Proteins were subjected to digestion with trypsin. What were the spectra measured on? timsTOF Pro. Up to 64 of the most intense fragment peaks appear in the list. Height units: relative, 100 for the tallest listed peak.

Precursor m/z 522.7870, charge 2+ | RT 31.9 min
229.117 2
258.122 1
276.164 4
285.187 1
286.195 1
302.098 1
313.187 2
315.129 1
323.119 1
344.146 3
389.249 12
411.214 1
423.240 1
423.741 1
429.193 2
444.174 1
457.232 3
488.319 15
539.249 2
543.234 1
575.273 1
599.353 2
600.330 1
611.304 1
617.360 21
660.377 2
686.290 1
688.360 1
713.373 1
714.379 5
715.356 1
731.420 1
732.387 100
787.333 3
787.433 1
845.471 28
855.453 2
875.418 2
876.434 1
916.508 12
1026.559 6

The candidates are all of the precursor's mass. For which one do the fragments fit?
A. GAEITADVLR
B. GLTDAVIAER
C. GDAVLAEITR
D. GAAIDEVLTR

D
Matched b and y ions stand at 1 for A, 0 for B, 2 for C and 9 for D.

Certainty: 99%
Assigned peaks: 229.117 int(ID), 276.164 y2, 313.187 b4, 344.146 int(DEV), 389.249 y3, 423.240 y7++, 457.232 int(IDEV), 488.319 y4, 539.249 b6-H2O, 599.353 y5-H2O, 600.330 y5-NH3, 617.360 y5, 714.379 y6-H2O, 715.356 y6-NH3, 732.387 y6, 845.471 y7, 916.508 y8